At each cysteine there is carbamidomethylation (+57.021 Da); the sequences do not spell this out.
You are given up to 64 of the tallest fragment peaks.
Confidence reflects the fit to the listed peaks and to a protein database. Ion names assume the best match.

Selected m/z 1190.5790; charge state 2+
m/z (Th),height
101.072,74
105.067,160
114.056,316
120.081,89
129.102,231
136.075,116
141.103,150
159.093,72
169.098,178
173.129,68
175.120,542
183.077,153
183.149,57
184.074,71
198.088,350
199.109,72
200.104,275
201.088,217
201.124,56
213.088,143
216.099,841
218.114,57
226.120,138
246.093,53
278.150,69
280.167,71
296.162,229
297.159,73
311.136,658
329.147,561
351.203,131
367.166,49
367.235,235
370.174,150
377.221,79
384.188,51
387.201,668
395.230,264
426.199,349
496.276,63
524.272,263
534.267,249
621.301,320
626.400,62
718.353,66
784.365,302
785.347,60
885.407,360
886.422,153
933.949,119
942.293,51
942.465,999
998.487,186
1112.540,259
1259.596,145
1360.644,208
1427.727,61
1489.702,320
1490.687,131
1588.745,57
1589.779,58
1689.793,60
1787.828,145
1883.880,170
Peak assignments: 175.120 is y1 | 387.201 is y3 | 534.267 is y4 | 621.301 is y5 | 784.365 is y6 | 885.407 is y7 | 998.487 is y8 | 1112.540 is y9 | 1259.596 is y10 | 1360.644 is y11 | 1489.702 is y12 | 1588.745 is y13 | 1689.793 is y14 | 942.465 is y16 2+ | 114.056 is b1 | 201.088 is b2 | 329.147 is b3 | 426.199 is b4 | 370.174 is y3-NH3 | 933.949 is y16-NH3 2+ | 183.077 is b2-H2O | 311.136 is b3-H2O | 141.103 is int(PA-CO) | 169.098 is int(PA) | 173.129 is int(TV-CO) | 198.088 is int(SQ-H2O) | 199.109 is int(PT) | 201.124 is int(TV) | 213.088 is int(PD) | 216.099 is int(SQ) | 226.120 is int(QP) | 278.150 is int(PPT-H2O) | 296.162 is int(PPT) | 297.159 is int(QPA) | 384.188 is int(SQPA) | 395.230 is int(PPTV) | 524.272 is int(PPTVE) | 101.072 is imm(Q) | 120.081 is imm(F) | 136.075 is imm(Y)
Assignment: [+42.0106]-ASQPAPPTVETFNLTYSFPDR [very strong]
Modifications: acetylation on the N-terminus
Molecular formula: C108H158N26O35
Backbone bonds with an ion: 18 of 20
Observed mass: 2379.143 Da
Order not shown by the fragments: P19-D20

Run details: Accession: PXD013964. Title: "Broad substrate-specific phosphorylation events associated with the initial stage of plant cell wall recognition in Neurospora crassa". Source organism: Neurospora crassa. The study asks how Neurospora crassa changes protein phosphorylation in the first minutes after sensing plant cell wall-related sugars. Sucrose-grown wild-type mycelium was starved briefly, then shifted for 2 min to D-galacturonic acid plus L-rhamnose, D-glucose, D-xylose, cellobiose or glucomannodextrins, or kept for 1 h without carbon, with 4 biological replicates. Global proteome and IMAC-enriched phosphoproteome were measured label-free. Sample details: strain: FGSC 2489; genotype: wild type; medium: Vogel's salts, pre-grown on 2% sucrose; treatment: D-xylose; dose: 2 mM; time: 2 minute. Digested with trypsin. Acquisition instrument: Q Exactive.